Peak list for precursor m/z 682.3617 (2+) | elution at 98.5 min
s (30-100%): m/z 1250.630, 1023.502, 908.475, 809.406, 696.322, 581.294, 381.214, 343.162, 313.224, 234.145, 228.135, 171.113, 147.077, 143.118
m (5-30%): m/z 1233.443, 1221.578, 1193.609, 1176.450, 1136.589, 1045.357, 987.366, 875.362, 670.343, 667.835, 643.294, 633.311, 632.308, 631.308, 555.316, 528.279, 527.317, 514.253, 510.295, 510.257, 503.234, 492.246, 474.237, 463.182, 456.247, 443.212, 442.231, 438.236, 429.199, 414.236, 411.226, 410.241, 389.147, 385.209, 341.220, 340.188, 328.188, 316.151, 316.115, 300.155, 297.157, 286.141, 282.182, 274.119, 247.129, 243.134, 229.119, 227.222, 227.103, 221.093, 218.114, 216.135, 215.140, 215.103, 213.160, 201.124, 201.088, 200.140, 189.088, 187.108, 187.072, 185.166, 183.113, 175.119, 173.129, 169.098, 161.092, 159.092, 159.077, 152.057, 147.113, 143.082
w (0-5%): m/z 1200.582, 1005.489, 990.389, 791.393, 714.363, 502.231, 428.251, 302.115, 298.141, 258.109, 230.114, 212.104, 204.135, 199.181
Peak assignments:
y1 +K	147.11
y2 +S	234.15
y3 +F	381.21
y4 +E	510.26
y5 +A	581.29
y6 +D	696.32
y7 +L	809.41
y8 +V	908.48
y9 +D	1023.50
y10 +L	1136.59
y11 +G	1193.61
y12 +G	1250.63
b2 +LG	171.11
b3 +G	228.14
b4 +L	341.22
b5 +D	456.25
b6 +V	555.32
y2-H2O	216.14
y4-H2O	492.25
y7-H2O	791.39
y9-H2O	1005.49
b5-H2O	438.24
a2	143.12
a3	200.14
a4	313.22
a5	428.25
a6	527.32
internal DA-CO	159.08
internal VL-CO	185.17
internal DA	187.07
internal DV-CO	187.11
internal AE	201.09
internal LD-CO	201.12
internal VL	213.16
internal DV	215.10
internal LD	229.12
internal GLD	286.14
internal LDA	300.16
internal DAE	316.12
internal LDV	328.19
internal GGLD	343.16
internal GLDV	385.21
internal LDAE	429.20
internal DVLD	443.21
internal DAEF	463.18
Top hit: LGGLDVLDAEFSK
Probability: 99%
PTMs: none; Cleavages seen: 12 of 12; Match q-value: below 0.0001; Protein: Protein phosphatase 1L (ppm1la, A0JMP2); Neutral mass: 1362.709 Da; Order not fixed by the main ion series: none

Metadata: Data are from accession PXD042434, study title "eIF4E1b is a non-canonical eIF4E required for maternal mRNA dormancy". The sample was prepared from Danio rerio. Digestion protease: trypsin. Fragmentation mode: HCD.